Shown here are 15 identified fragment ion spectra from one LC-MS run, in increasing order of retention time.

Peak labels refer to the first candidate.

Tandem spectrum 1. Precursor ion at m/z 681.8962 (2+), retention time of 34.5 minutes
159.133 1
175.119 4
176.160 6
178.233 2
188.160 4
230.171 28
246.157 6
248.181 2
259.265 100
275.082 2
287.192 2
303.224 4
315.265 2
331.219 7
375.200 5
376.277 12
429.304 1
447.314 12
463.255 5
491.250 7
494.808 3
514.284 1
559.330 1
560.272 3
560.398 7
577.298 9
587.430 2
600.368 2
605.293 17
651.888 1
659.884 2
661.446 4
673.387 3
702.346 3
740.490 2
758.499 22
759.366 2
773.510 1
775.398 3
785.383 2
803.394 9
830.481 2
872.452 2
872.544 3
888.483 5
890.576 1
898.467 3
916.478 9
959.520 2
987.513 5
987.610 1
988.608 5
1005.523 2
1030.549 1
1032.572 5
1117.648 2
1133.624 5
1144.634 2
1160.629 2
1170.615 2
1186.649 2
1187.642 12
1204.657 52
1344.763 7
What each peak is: 376.277 (y1+), 447.314 (y2+), 560.398 (y3+), 661.446 (y4+), 758.499 (y5+), 872.544 (y6+), 1032.572 (y7+), 331.219 (b1+), 491.250 (b2+), 605.293 (b3+), 702.346 (b4+), 803.394 (b5+), 916.478 (b6+), 987.513 (b7+), 429.304 (y2-H2O+), 740.490 (y5-H2O+), 785.383 (b5-H2O+), 898.467 (b6-H2O+), 303.224 (a1+), 463.255 (a2+), 577.298 (a3+), 775.398 (a5+), 888.483 (a6+), 959.520 (a7+), 673.387 (parent-NH3++), 230.171 (intact tag)
Best candidate: [TMT6plex]-TC[Carbamidomethyl]NPTLAK[TMT6plex]
Chance of being right: 99%
Monoisotopic mass: 1361.7743 Da | Backbone bonds with an ion: 7 of 7 | Species: Bacillus subtilis

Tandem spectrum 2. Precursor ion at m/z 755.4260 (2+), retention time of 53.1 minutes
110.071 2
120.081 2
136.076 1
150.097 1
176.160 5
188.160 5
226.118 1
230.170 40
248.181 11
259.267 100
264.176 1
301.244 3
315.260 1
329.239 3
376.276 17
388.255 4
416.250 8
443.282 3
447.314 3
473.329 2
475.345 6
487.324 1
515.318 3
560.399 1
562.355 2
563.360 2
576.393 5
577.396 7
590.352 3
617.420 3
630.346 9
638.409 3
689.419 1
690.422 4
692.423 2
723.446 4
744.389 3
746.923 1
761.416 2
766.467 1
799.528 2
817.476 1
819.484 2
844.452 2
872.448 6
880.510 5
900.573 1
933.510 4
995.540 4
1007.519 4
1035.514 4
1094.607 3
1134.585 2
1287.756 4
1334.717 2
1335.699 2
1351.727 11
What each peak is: 376.276 (y1+), 475.345 (y2+), 638.409 (y3+), 766.467 (y4+), 880.510 (y5+), 995.540 (y6+), 1094.607 (y7+), 416.250 (b1+), 515.318 (b2+), 630.346 (b3+), 744.389 (b4+), 872.448 (b5+), 1035.514 (b6+), 1134.585 (b7+), 388.255 (a1+), 487.324 (a2+), 844.452 (a5+), 1007.519 (a6+), 136.076 (imm Y), 230.170 (intact tag)
Best candidate: [TMT6plex]-WVN[Deamidated]NQYVK[TMT6plex]
Chance of being right: 99%
Monoisotopic mass: 1508.8393 Da | Backbone bonds with an ion: 7 of 7 | Species: Bacillus subtilis

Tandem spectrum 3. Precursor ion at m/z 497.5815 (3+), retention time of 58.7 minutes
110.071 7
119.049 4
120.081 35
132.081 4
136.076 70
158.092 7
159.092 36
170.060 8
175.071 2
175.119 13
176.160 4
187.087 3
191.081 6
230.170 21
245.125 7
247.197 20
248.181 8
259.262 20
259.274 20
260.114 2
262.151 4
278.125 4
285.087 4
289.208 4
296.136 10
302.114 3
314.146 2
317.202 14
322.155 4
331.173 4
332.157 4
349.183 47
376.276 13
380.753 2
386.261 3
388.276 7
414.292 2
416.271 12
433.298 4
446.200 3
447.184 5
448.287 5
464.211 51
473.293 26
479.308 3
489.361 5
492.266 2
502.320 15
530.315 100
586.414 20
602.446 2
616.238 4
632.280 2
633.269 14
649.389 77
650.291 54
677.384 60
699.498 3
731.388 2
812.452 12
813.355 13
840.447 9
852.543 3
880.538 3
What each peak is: 175.119 (y1+), 262.151 (y2+), 349.183 (y3+), 464.211 (y4+), 650.291 (y5+), 813.355 (y6+), 317.202 (b1+), 416.271 (b2+), 473.293 (b3+), 530.315 (b4+), 677.384 (b5+), 840.447 (b6+), 158.092 (y1-NH3+), 245.125 (y2-NH3+), 331.173 (y3-H2O+), 332.157 (y3-NH3+), 446.200 (y4-H2O+), 447.184 (y4-NH3+), 632.280 (y5-H2O+), 633.269 (y5-NH3+), 289.208 (a1+), 388.276 (a2+), 502.320 (a4+), 649.389 (a5+), 812.452 (a6+), 175.071 (int(SS)), 302.114 (int(WD)), 120.081 (imm F), 136.076 (imm Y), 159.092 (imm W), 230.170 (intact tag)
Best candidate: [TMT6plex]-SVGGFYWDSSR isolated at M+1
Chance of being right: 99%
Monoisotopic mass: 1488.7200 Da | Backbone bonds with an ion: 10 of 10

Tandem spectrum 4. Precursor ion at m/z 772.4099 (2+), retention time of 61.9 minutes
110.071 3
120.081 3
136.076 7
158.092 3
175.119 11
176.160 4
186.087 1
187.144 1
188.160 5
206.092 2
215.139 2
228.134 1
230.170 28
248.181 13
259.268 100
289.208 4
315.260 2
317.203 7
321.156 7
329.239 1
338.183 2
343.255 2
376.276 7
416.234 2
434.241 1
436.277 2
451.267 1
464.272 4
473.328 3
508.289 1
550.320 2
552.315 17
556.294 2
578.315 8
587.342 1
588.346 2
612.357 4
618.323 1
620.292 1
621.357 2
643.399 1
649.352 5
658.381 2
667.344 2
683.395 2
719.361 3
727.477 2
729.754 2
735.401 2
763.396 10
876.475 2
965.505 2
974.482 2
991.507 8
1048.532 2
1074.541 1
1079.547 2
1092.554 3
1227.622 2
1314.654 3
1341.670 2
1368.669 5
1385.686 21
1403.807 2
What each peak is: 175.119 (y1+), 338.183 (y2+), 451.267 (y3+), 552.315 (y4+), 667.344 (y5+), 965.505 (y8+), 1079.547 (y9+), 317.203 (b1+), 464.272 (b2+), 578.315 (b3+), 649.352 (b4+), 763.396 (b5+), 876.475 (b6+), 991.507 (b7+), 1092.554 (b8+), 158.092 (y1-NH3+), 321.156 (y2-NH3+), 434.241 (y3-NH3+), 974.482 (b7-NH3+), 1074.541 (b8-H2O+), 289.208 (a1+), 436.277 (a2+), 550.320 (a3+), 621.357 (a4+), 735.401 (a5+), 120.081 (imm F), 136.076 (imm Y), 230.170 (intact tag)
Best candidate: [TMT6plex]-SFNANLDTLYR isolated at M+1
Chance of being right: 99%
Monoisotopic mass: 1541.8041 Da | Backbone bonds with an ion: 10 of 10 | Species: Bacillus subtilis

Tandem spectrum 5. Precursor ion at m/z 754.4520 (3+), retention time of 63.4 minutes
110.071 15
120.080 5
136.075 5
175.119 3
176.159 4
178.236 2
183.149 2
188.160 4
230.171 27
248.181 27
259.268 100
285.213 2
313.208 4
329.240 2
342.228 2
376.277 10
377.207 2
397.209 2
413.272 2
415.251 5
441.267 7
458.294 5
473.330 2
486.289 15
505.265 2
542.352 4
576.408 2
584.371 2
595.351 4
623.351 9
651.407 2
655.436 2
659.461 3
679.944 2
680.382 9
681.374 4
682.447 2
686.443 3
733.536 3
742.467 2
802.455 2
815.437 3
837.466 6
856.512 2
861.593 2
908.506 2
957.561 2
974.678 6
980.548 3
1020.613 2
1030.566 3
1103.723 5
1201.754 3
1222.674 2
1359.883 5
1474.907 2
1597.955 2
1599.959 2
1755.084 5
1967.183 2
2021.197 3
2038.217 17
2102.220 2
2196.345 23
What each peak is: 376.277 (y1+), 733.536 (y2+), 861.593 (y3+), 974.678 (y4+), 1103.723 (y5+), 679.944 (y8++), 1755.084 (y12+), 377.207 (b1+), 505.265 (b2+), 441.267 (b2-CH4SO+), 651.407 (b4-CH4SO+), 837.466 (b6-CH4SO+), 908.506 (b7-CH4SO+), 230.171 (intact tag)
Best candidate: [TMT6plex]-M[Oxidation]QPLADAAIELQK[TMT6plex]K[TMT6plex] isolated at M+2
Chance of being right: 90%
Monoisotopic mass: 2258.3277 Da | Backbone bonds with an ion: 8 of 13 | Species: Bacillus subtilis

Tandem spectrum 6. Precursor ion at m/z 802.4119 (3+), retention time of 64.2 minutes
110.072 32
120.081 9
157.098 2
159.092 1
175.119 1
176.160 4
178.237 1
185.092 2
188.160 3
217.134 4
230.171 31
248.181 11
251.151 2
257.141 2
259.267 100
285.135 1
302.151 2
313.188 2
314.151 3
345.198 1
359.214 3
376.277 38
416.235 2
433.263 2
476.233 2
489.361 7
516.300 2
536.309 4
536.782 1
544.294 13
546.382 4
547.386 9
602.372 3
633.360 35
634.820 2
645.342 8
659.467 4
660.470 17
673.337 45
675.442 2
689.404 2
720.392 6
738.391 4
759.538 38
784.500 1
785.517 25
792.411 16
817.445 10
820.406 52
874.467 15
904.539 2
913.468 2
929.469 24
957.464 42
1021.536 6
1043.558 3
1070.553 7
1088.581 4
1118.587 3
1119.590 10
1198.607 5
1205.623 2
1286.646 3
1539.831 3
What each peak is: 376.277 (y1+), 536.309 (y2+), 633.360 (y3+), 720.392 (y4+), 817.445 (y5+), 874.467 (y6+), 1021.536 (y7+), 1118.587 (y8+), 1205.623 (y9+), 792.411 (y12++), 359.214 (b1+), 416.235 (b2+), 544.294 (b3+), 673.337 (b4+), 820.406 (b5+), 957.464 (b6+), 1070.553 (b7+), 1198.607 (b8+), 516.300 (a3+), 645.342 (a4+), 929.469 (a6+), 157.098 (int(SP-CO)), 185.092 (int(SP)), 251.151 (int(HL)), 257.141 (int(FH-CO)), 285.135 (int(FH)), 302.151 (int(PFG)), 110.072 (imm H), 120.081 (imm F), 230.171 (intact tag), 1119.590 (y8+ isotope)
Best candidate: [TMT6plex]-EGQEFHLQSPFGPSPC[Carbamidomethyl]K[TMT6plex] isolated at M+2
Chance of being right: 99%
Monoisotopic mass: 2402.2095 Da | Backbone bonds with an ion: 16 of 16 | Species: Bacillus subtilis

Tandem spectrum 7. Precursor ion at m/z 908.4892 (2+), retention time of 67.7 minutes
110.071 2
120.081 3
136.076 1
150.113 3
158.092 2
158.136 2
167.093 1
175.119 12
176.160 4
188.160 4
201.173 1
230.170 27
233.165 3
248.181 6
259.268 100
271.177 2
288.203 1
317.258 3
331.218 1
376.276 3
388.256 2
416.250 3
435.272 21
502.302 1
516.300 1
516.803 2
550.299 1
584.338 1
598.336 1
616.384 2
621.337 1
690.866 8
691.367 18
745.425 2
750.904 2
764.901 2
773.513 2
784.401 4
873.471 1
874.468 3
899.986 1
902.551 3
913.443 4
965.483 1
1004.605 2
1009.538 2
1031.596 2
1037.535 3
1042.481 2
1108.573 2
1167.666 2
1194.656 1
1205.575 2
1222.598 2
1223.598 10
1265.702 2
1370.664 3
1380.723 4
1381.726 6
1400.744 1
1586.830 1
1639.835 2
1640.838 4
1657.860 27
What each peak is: 175.119 (y1+), 288.203 (y2+), 435.272 (y3+), 550.299 (y4+), 621.337 (y5+), 784.401 (y6+), 913.443 (y7+), 1042.481 (y8+), 416.250 (b1+), 773.513 (b2+), 902.551 (b3+), 1031.596 (b4+), 1194.656 (b5+), 1265.702 (b6+), 1380.723 (b7+), 690.866 (b7++), 158.092 (y1-NH3+), 271.177 (y2-NH3+), 1381.726 (y9-H2O+), 691.367 (y9-H2O++), 388.256 (a1+), 120.081 (imm F), 136.076 (imm Y), 230.170 (intact tag)
Best candidate: [TMT6plex]-WK[TMT6plex]EEYADFIR isolated at M+1
Chance of being right: 90%
Monoisotopic mass: 1813.9769 Da | Backbone bonds with an ion: 9 of 9 | Species: Bacillus subtilis

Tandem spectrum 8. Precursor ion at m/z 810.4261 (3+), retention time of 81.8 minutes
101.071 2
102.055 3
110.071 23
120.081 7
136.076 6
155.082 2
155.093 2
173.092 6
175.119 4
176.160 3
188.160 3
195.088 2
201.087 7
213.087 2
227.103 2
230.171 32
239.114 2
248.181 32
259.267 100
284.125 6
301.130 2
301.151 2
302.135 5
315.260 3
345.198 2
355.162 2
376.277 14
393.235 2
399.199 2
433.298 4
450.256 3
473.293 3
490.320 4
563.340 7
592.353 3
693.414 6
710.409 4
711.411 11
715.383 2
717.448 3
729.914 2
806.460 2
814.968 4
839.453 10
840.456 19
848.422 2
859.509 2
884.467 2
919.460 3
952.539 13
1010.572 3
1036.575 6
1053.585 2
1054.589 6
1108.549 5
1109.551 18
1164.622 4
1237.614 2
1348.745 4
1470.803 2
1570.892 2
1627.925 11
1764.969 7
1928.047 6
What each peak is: 175.119 (y1+), 1108.549 (y9+), 393.235 (b1+), 450.256 (b2+), 563.340 (b3+), 710.409 (b4+), 839.453 (b5+), 952.539 (b6+), 1053.585 (b7+), 101.071 (imm Q), 102.055 (imm E), 110.071 (imm H), 120.081 (imm F), 136.076 (imm Y), 230.171 (intact tag), 711.411 (b4+ isotope), 840.456 (b5+ isotope), 1054.589 (b7+ isotope), 1109.551 (y9+ isotope)
Best candidate: [TMT6plex]-YGLFEITHQPELC[Carbamidomethyl]AYVTR isolated at M+3
Chance of being right: 85%
Monoisotopic mass: 2425.2303 Da | Backbone bonds with an ion: 9 of 17 | Species: Bacillus subtilis

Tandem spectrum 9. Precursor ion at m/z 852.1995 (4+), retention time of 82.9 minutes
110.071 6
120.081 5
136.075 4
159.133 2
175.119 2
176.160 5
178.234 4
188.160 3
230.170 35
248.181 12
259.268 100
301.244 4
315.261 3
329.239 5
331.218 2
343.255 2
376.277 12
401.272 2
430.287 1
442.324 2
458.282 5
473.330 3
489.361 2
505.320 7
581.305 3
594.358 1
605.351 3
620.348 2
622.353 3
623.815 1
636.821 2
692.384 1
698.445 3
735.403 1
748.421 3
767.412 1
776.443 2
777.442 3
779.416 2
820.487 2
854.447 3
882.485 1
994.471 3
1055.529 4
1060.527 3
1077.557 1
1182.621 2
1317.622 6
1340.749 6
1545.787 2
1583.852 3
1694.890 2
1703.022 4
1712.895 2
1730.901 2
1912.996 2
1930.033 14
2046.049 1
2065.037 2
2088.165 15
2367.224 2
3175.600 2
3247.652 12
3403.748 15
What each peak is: 376.277 (y1+), 505.320 (y2+), 620.348 (y3+), 767.412 (y4+), 854.447 (y5+), 1340.749 (y7+), 1730.901 (y10+), 2088.165 (y11+), 329.239 (b1+), 458.282 (b2+), 605.351 (b3+), 692.384 (b4+), 779.416 (b5+), 1055.529 (b7+), 1317.622 (b9+), 2065.037 (b13+), 1712.895 (y10-H2O+), 301.244 (a1+), 430.287 (a2+), 748.421 (int(FN[Deamidated]K[TMT6plex]Q)), 120.081 (imm F), 230.170 (intact tag)
Best candidate: [TMT6plex]-VEFSSFEFN[Deamidated]K[TMT6plex]QFDK[TMT6plex]ESFDEK[TMT6plex] isolated at M+1
Chance of being right: 90%
Monoisotopic mass: 3403.7635 Da | Backbone bonds with an ion: 14 of 19 | Species: Bacillus subtilis

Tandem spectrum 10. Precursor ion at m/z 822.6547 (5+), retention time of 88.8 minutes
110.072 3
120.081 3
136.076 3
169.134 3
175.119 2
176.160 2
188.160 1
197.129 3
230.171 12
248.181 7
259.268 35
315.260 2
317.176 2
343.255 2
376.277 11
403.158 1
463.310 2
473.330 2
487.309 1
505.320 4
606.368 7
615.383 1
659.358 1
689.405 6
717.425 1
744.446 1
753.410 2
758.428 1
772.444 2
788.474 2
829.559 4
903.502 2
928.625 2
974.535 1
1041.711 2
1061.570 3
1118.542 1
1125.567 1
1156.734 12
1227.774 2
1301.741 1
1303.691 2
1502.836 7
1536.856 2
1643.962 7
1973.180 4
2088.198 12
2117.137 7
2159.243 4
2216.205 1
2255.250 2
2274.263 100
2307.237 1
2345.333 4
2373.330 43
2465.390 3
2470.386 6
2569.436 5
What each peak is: 376.277 (y1+), 505.320 (y2+), 606.368 (y3+), 753.410 (y4+), 1125.567 (y8+), 343.255 (b1+), 829.559 (b3+), 928.625 (b4+), 1041.711 (b5+), 1156.734 (b6+), 1227.774 (b7+), 1502.836 (b9+), 1973.180 (b11+), 2088.198 (b12+), 2159.243 (b13+), 2274.263 (b14+), 2373.330 (b15+), 2470.386 (b16+), 2569.436 (b17+), 487.309 (y2-H2O+), 689.405 (y4-CH4SO+), 788.474 (y5-CH4SO+), 903.502 (y6-CH4SO+), 974.535 (y7-CH4SO+), 1061.570 (y8-CH4SO+), 315.260 (a1+), 2345.333 (a15+), 169.134 (int(VP-CO)), 197.129 (int(VP)), 659.358 (int(K[TMT6plex]DAD)), 230.171 (intact tag)
Best candidate: [TMT6plex]-LK[TMT6plex]EVLDAC[Carbamidomethyl]DIK[TMT6plex]DADVPVISNVSADVM[Oxidation]TEK[TMT6plex] isolated at M+2
Chance of being right: 90%
Not ruled out: [TMT6plex]-LK[TMT6plex]EVLDAC[Carbamidomethyl]DIK[TMT6plex]DADVPVISN[Deamidated]VSADVM[Oxidation]TEK[TMT6plex] isolated at M+1 (confidence 10%)
A deamidated peptide is hard to tell from a heavier isotope of the unmodified one.
Monoisotopic mass: 4106.2302 Da | Backbone bonds with an ion: 19 of 28 | Species: Bacillus subtilis

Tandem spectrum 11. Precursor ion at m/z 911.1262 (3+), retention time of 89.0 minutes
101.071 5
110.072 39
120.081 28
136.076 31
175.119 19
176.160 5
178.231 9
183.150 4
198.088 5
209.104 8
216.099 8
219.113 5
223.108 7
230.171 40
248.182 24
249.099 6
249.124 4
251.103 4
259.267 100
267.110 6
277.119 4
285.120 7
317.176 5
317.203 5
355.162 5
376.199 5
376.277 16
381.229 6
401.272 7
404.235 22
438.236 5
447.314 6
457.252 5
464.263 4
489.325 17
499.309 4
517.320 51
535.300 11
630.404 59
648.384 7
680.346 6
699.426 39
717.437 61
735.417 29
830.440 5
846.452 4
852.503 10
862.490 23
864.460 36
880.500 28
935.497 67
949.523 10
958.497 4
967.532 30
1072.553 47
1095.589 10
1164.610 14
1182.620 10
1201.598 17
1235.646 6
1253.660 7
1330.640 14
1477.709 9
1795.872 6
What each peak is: 175.119 (y1+), 464.263 (y4+), 535.300 (y5+), 648.384 (y6+), 735.417 (y7+), 864.460 (y8+), 935.497 (y9+), 1072.553 (y10+), 1201.598 (y11+), 1330.640 (y12+), 1477.709 (y13+), 317.203 (b1+), 404.235 (b2+), 517.320 (b3+), 630.404 (b4+), 717.437 (b5+), 880.500 (b6+), 967.532 (b7+), 1095.589 (b8+), 1182.620 (b9+), 1253.660 (b10+), 1795.872 (b14+), 376.199 (y3-NH3+), 846.452 (y8-H2O+), 499.309 (b3-H2O+), 699.426 (b5-H2O+), 862.490 (b6-H2O+), 949.523 (b7-H2O+), 1164.610 (b9-H2O+), 1235.646 (b10-H2O+), 489.325 (a3+), 852.503 (a6+), 198.088 (int(SQ-H2O)), 209.104 (int(HA)), 216.099 (int(SQ)), 219.113 (int(AF)), 223.108 (int(SY-CO)), 249.099 (int(EH-H2O)), 249.124 (int(FE-CO)), 251.103 (int(SY)), 267.110 (int(EH)), 277.119 (int(FE)), 101.071 (imm Q), 110.072 (imm H), 120.081 (imm F), 136.076 (imm Y), 230.171 (intact tag)
Best candidate: [TMT6plex]-SSIISYSQSAFEEHAESIAAFAR isolated at M+1
Chance of being right: 99%
Monoisotopic mass: 2729.3500 Da | Backbone bonds with an ion: 20 of 22 | Species: Bacillus subtilis

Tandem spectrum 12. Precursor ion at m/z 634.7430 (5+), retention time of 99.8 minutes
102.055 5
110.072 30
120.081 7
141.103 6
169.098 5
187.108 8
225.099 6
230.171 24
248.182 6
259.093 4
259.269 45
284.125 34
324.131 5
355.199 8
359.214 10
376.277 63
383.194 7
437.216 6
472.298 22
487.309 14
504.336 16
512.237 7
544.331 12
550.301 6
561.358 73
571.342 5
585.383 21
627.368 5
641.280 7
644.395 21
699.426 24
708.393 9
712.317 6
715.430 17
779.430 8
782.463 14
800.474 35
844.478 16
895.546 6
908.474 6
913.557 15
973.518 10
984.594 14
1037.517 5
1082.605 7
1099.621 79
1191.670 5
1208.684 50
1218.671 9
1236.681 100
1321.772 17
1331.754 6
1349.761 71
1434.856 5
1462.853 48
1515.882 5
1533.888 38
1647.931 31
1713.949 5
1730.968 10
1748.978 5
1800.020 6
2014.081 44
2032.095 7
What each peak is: 376.277 (y1+), 504.336 (y2+), 561.358 (y3+), 708.393 (y4+), 779.430 (y5+), 908.474 (y6+), 1037.517 (y7+), 359.214 (b1+), 472.298 (b2+), 585.383 (b3+), 699.426 (b4+), 800.474 (b5+), 913.557 (b6+), 984.594 (b7+), 1099.621 (b8+), 1236.681 (b9+), 1349.761 (b10+), 1462.853 (b11+), 1533.888 (b12+), 1647.931 (b13+), 1748.978 (b14+), 2032.095 (b17+), 487.309 (y2-NH3+), 544.331 (y3-NH3+), 644.395 (y4-CH4SO+), 715.430 (y5-CH4SO+), 844.478 (y6-CH4SO+), 973.518 (y7-CH4SO+), 782.463 (b5-H2O+), 895.546 (b6-H2O+), 1082.605 (b8-NH3+), 1218.671 (b9-H2O+), 1331.754 (b10-H2O+), 1515.882 (b12-H2O+), 1730.968 (b14-H2O+), 2014.081 (b17-H2O+), 1208.684 (a9+), 1321.772 (a10+), 1434.856 (a11+), 141.103 (int(PA-CO)), 169.098 (int(PA)), 259.093 (int(EE)), 284.125 (int(PAD)), 324.131 (int(ADH)), 383.194 (int(PADV)), 437.216 (int(LADH)), 512.237 (int(PADVE)), 641.280 (int(PADVEE)), 102.055 (imm E), 110.072 (imm H), 230.171 (intact tag)
Best candidate: [TMT6plex]-ELLNTLADHLLANTPADVEEAM[Oxidation]GQK[TMT6plex] isolated at M+2
Chance of being right: 99%
Monoisotopic mass: 3166.6586 Da | Backbone bonds with an ion: 22 of 24 | Species: Bacillus subtilis

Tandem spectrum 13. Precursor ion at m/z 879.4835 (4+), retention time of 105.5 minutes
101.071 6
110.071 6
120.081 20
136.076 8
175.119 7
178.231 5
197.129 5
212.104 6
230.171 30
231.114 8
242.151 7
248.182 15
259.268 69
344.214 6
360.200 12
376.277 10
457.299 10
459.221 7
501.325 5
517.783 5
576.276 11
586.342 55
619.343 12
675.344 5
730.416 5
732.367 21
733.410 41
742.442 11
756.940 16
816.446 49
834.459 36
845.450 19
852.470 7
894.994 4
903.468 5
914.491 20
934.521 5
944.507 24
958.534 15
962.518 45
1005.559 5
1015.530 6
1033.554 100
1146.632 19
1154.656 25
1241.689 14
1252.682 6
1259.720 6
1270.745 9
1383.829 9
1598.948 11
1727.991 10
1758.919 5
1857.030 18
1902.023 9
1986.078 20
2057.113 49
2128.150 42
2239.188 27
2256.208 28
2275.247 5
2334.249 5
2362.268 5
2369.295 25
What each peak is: 175.119 (y1+), 360.200 (y4+), 576.276 (y6+), 675.344 (y7+), 732.367 (y8+), 845.450 (y9+), 958.534 (y10+), 1154.656 (y12+), 1241.689 (y13+), 1598.948 (y14+), 1727.991 (y15+), 1857.030 (y16+), 1986.078 (y17+), 2057.113 (y18+), 2128.150 (y19+), 2256.208 (y20+), 2369.295 (y21+), 344.214 (b1+), 457.299 (b2+), 586.342 (b3+), 733.410 (b4+), 834.459 (b5+), 962.518 (b6+), 1033.554 (b7+), 1146.632 (b8+), 1259.720 (b9+), 2239.188 (y20-NH3+), 816.446 (b5-H2O+), 944.507 (b6-H2O+), 934.521 (a6+), 1005.559 (a7+), 197.129 (int(PV)), 242.151 (int(LQ)), 101.071 (imm Q), 120.081 (imm F), 230.171 (intact tag)
Best candidate: [TMT6plex]-NLEFTQAILQAAEEEK[TMT6plex]SPVILGVSEGAGR
Chance of being right: 99%
Monoisotopic mass: 3513.9085 Da | Backbone bonds with an ion: 24 of 28 | Species: Bacillus subtilis

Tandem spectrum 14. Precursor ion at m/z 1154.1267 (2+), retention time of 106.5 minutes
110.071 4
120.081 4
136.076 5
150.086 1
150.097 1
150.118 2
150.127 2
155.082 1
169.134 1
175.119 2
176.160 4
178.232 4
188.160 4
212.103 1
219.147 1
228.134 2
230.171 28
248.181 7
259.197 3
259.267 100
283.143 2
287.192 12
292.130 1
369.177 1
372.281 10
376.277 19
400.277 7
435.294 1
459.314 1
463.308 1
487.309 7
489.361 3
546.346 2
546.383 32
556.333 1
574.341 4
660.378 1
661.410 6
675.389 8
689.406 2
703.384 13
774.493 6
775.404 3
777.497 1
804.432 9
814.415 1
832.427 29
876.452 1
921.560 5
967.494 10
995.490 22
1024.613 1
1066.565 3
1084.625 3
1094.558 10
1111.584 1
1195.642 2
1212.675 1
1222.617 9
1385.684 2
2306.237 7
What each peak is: 376.277 (y1+), 489.361 (y2+), 546.383 (y3+), 661.410 (y4+), 774.493 (y5+), 921.560 (y6+), 1084.625 (y7+), 1212.675 (y8+), 287.192 (b1+), 400.277 (b2+), 487.309 (b3+), 574.341 (b4+), 703.384 (b5+), 832.427 (b6+), 995.490 (b7+), 1094.558 (b8+), 1222.617 (b9+), 1385.684 (b10+), 556.333 (b4-H2O+), 814.415 (b6-H2O+), 259.197 (a1+), 372.281 (a2+), 459.314 (a3+), 546.346 (a4+), 675.389 (a5+), 804.432 (a6+), 967.494 (a7+), 1066.565 (a8+), 2306.237 (parent+), 228.134 (int(VQ)), 292.130 (int(QY)), 120.081 (imm F), 136.076 (imm Y), 230.171 (intact tag)
Best candidate: [TMT6plex]-GISSEEYVQYFLDGLK[TMT6plex] isolated at M+1
Chance of being right: 99%
Monoisotopic mass: 2305.2248 Da | Backbone bonds with an ion: 15 of 15 | Species: Bacillus subtilis

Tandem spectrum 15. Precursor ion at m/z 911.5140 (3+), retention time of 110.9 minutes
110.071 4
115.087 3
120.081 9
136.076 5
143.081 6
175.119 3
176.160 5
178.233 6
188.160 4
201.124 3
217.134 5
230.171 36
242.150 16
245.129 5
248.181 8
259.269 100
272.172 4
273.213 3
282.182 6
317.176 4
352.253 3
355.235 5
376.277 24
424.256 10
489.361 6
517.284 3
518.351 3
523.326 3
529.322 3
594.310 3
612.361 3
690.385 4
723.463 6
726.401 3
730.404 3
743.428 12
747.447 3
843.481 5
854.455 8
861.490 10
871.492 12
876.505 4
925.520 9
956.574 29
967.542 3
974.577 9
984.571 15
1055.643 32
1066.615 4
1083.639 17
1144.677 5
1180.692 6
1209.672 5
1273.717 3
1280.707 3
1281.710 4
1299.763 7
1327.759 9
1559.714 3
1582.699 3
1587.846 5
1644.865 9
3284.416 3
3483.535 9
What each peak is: 747.447 (y4+), 861.490 (y5+), 974.577 (y6+), 1144.677 (y8+), 1273.717 (y9+), 743.428 (b4+), 871.492 (b5+), 984.571 (b6+), 1083.639 (b7+), 1180.692 (b8+), 1327.759 (b9+), 1587.846 (b11+), 1644.865 (b12+), 843.481 (y5-H2O+), 726.401 (b4-NH3+), 854.455 (b5-NH3+), 967.542 (b6-NH3+), 1066.615 (b7-NH3+), 956.574 (a6+), 1055.643 (a7+), 1299.763 (a9+), 120.081 (imm F), 230.171 (intact tag)
Best candidate: [TMT6plex]-ELRDQLVPFMEGLLNK[TMT6plex]EEI isolated at M+1
Chance of being right: 99%
Monoisotopic mass: 2730.5032 Da | Backbone bonds with an ion: 12 of 18

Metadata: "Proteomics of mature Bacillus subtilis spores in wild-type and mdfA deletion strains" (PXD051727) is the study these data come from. Sample: Bacillus subtilis PY79. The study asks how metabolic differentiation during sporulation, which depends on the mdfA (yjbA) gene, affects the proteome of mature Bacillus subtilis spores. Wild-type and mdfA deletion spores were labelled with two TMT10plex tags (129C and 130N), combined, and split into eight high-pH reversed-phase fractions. Sample conditions: strain: PY79; material: mature spores; extract: high pH reversed-phase peptide fraction; fraction: 5. The peptides come from proteins digested with trypsin. Note that the instrument was Orbitrap Fusion.